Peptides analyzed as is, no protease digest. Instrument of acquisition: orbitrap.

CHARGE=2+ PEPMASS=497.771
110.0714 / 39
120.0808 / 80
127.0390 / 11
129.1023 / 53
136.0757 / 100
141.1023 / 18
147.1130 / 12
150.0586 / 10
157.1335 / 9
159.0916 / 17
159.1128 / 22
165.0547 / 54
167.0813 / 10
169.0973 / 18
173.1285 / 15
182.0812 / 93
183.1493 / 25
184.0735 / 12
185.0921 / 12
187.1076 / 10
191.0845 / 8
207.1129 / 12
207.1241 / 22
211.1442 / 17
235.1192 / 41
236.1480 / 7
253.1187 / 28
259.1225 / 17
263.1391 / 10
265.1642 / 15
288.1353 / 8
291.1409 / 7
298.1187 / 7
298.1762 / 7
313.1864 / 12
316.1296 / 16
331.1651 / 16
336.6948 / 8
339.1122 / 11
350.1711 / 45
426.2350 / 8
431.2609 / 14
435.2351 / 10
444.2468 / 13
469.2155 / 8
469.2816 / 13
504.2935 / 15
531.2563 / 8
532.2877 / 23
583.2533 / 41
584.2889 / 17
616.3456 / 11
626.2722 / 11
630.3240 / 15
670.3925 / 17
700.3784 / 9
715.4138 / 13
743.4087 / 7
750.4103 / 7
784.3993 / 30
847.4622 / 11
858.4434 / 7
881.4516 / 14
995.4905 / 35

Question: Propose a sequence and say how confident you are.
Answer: LPSLPHPAY (99%)

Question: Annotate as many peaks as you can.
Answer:
ion	m/z
imm. H	110.0714
imm. Y	136.0757
y1	182.0812
a2	183.1493
b2	211.1442
y2	253.1187
b3	298.1762
y3	350.1711
SLPH internal	435.2351
PSLPH internal	532.2877
y5	584.2889
y7	784.3993
y8	881.4516

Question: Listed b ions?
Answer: b2 and b3.

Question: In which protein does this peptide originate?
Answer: Natural resistance-associated macrophage protein 1 (SLC11A1, P49279), residues 488 to 496.

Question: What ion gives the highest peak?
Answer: What appears at m/z 136.0757 is imm. Y, namely the immonium ion of tyrosine.

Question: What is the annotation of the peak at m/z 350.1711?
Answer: The m/z 350.1711 peak is y3, meaning the last 3 residues (PAY), charge 1+.